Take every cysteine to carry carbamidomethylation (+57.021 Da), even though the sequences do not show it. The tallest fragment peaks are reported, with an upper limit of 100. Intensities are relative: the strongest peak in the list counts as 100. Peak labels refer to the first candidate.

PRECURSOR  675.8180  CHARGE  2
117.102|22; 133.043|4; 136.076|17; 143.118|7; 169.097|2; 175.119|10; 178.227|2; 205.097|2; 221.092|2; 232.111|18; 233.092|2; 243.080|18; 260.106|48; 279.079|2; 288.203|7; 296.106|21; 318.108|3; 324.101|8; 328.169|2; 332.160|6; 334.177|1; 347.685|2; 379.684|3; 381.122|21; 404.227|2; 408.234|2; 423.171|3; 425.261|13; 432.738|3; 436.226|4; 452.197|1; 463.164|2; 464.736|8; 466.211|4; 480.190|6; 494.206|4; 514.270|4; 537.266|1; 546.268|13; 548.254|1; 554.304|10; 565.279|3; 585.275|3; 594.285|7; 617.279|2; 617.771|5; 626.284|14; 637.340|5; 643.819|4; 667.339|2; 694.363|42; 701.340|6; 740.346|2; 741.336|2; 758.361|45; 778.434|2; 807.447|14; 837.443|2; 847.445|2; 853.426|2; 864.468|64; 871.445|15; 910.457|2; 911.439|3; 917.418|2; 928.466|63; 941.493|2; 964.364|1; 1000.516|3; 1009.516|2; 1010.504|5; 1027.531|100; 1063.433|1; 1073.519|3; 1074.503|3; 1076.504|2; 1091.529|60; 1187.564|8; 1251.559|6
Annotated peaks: 175.119 y1; 288.203 y2; 425.261 y3; 554.304 y4; 701.340 y5; 758.361 y6; 379.684 y6^2+; 871.445 y7; 436.226 y7^2+; 928.466 y8; 464.736 y8^2+; 1091.529 y9; 546.268 y9^2+; 1251.559 y10; 626.284 y10^2+; 260.106 b2; 423.171 b3; 480.190 b4; 1063.433 b9; 408.234 y3-17; 637.340 y5-64; 694.363 y6-64; 740.346 y6-18; 741.336 y6-17; 347.685 y6-64^2+; 807.447 y7-64; 404.227 y7-64^2+; 864.468 y8-64; 910.457 y8-18; 911.439 y8-17; 432.738 y8-64^2+; 1027.531 y9-64; 1073.519 y9-18; 1074.503 y9-17; 514.270 y9-64^2+; 537.266 y9-18^2+; 1187.564 y10-64; 594.285 y10-64^2+; 617.279 y10-18^2+; 617.771 y10-17^2+; 232.111 a2; 452.197 a4; 643.819 precursor-64^2+; 221.092 int(YG); 296.106 int(CY-28); 324.101 int(CY); 334.177 int(YGL); 381.122 int(CYG); 494.206 int(CYGL); 133.043 imm C(cam); 136.076 imm Y
Possible identities:
1) VCYGLGM(+15.99)EHLR (confidence 0.99)
Modifications: oxidation on M7
Calculated monoisotopic mass: 1349.6220 Da
Precursor error: -0.4 ppm
Explained intensity: 87%
Backbone bonds with an ion: 10 of 10
Protein match: Receptor tyrosine-protein kinase erbB-2 (ERBB2, P04626)
Position in protein: 341-351
Taxon: Homo sapiens
Residues whose order the peaks leave open: none

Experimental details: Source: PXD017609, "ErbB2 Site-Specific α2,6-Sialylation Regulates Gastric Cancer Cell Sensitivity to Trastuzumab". The specimen is from Homo sapiens. Experimental condition: material: ErbB2 immunoprecipitate, gel band. Digestion enzyme: trypsin. Spectra were recorded on Orbitrap Fusion using HCD fragmentation.